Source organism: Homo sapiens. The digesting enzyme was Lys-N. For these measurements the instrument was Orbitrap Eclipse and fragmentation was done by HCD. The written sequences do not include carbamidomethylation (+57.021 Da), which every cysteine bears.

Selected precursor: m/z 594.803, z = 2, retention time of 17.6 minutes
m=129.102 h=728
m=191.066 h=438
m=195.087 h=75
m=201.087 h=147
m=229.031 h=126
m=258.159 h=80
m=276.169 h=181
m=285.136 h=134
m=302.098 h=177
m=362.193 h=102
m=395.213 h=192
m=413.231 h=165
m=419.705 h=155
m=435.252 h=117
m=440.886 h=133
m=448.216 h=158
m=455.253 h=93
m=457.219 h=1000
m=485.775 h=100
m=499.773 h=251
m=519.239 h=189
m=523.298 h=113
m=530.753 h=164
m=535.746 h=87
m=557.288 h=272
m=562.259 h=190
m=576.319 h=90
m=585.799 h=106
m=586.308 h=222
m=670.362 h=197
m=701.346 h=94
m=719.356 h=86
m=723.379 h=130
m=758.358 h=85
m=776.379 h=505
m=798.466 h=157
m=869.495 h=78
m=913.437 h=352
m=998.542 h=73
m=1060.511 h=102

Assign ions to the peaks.
191.07 y2 +N(deam)G
519.24 y5 +KAE
719.36 y7 +TV
776.38 y8 +G
913.44 y9 +H
457.22 y9 2+
1060.51 y10 +F
530.75 y10 2+
276.17 b2 +KF
413.23 b3 +H
670.36 b6 +GTV
798.47 b7 +K
869.50 b8 +A
435.25 b8 2+
998.54 b9 +E
499.77 b9 2+
557.29 b10 2+ +N(deam)
302.10 y3-H2O
701.35 y7-H2O
758.36 y8-H2O
448.22 y9-H2O 2+
258.16 b2-H2O
395.21 b3-H2O
585.80 p-H2O 2+
195.09 internal-HG
201.09 internal-AE
285.14 internal-FH

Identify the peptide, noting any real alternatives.
KFHGTVKAEN(deam)G (confidence 99%)